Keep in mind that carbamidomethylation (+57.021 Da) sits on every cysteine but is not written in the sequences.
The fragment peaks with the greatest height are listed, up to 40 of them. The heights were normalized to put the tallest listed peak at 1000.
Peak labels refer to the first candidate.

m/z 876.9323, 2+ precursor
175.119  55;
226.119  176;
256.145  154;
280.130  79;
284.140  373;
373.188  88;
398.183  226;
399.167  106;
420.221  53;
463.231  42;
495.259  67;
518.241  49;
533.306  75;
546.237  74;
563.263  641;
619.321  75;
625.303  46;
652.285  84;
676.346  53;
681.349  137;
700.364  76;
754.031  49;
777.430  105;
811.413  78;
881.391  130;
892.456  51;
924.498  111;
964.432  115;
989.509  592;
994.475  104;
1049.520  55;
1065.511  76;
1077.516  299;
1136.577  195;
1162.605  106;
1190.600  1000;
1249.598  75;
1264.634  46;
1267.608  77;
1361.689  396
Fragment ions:
m/z 280.130: y2
m/z 563.263: y4
m/z 676.346: y5
m/z 463.231: b4
m/z 619.321: b6
m/z 964.432: b9
m/z 1077.516: b10
m/z 1190.600: b11
m/z 546.237: y4-NH3
m/z 1049.520: a10
m/z 1162.605: a11
m/z 398.183: PWN internal
Candidates:
- HEPVGVCGQIIPWNF | 90%
Elemental formula: C81H117N21O21S | Calculated monoisotopic mass: 1751.8454 Da | Mass error: +2.7 ppm | Intensity explained: 43% | Termini: one end was not made by the enzyme | Order taken from the database: H1-V4, G5-V6, C7-Q9, P12-W13, N14-F15

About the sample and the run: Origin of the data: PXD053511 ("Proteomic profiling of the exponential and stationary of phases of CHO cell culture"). The sample was obtained from Cricetulus griseus. Sample conditions: strain: CHO-K1GS (non-antibody producing); material: cell pellet; medium: CD FortiCHO with 4 mM L-glutamine; treatment: cycloheximide before harvest; dose: 100 µg/ml for 5 min; time: 96 h (exponential phase). Peptides were produced with trypsin as the protease. Instrument and fragmentation method: Orbitrap Eclipse, HCD.